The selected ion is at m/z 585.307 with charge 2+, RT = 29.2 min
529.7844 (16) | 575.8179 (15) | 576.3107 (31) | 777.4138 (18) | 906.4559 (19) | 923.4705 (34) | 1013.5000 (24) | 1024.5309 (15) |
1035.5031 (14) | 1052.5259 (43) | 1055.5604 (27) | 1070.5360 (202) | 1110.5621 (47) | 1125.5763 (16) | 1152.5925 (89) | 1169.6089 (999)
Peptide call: RPRPTWEEV (confidence 0.90)
Modified residues: none; Chemical formula: C52H80N16O15; Explained intensity: 74%; Measured neutral mass: 1168.599 Da
Labelled peaks:
* 576.3107 = prec-H2O++
* 777.4138 = b6-NH3+
* 906.4559 = b7-NH3+
* 923.4705 = b7+
* 1013.5000 = y8+
* 1024.5309 = a8+
* 1035.5031 = b8-NH3+
* 1052.5259 = b8+
* 1169.6089 = prec+

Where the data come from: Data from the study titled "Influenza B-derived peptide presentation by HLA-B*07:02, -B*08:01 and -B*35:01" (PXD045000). This one is from Homo sapiens. Experimental condition: strain: C1R.B*07:02; material: B-lymphoblastoid cells; genotype: transfected with HLA-B*07:02; treatment: uninfected; extract: HLA class I peptides immunopurified with W6/32 antibody; fraction: pool 5. Measurement was carried out with no protease digestion. Acquired on Q Exactive.